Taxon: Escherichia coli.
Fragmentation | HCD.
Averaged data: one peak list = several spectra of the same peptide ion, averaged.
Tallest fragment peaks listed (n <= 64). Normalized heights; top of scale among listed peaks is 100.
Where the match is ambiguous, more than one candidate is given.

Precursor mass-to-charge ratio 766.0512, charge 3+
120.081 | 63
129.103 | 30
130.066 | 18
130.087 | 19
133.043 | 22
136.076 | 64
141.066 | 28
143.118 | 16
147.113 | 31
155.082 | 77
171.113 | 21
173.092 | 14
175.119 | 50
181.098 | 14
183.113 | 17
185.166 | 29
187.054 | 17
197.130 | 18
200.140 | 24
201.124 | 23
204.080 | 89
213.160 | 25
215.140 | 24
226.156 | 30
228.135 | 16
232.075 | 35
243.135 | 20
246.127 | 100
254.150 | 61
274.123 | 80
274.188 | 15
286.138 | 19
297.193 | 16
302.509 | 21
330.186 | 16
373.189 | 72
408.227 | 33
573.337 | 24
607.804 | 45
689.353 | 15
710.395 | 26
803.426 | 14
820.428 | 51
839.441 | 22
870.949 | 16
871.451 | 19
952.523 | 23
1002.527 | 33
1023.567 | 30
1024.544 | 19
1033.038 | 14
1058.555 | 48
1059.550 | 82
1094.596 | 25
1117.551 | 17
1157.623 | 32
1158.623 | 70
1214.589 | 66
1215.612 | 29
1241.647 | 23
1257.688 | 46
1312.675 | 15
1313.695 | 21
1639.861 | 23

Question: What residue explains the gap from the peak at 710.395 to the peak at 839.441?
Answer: The gap amounts to 129.046; the matching residue is glutamate (E) at residue mass 129.043.

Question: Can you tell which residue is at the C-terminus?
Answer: It is lysine (K).

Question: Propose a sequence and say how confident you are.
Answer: {"C[Carbamidomethyl]APGVATPTEAFAAIEHGANAIK": "very strong"}

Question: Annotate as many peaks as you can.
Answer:
147.113 → y1
573.337 → y6
710.395 → y7
839.441 → y8
952.523 → y9
1023.567 → y10
1094.596 → y11
1639.861 → y16
820.428 → y16(2+)
870.949 → y17(2+)
1033.038 → y21(2+)
232.075 → b2
129.103 → y1-H2O
130.087 → y1-NH3
1059.550 → y22-H2O(2+)
133.043 → a1
204.080 → a2
228.135 → internal GVA
254.150 → internal PGV
120.081 → immonium F
871.451 → y17(2+) 13C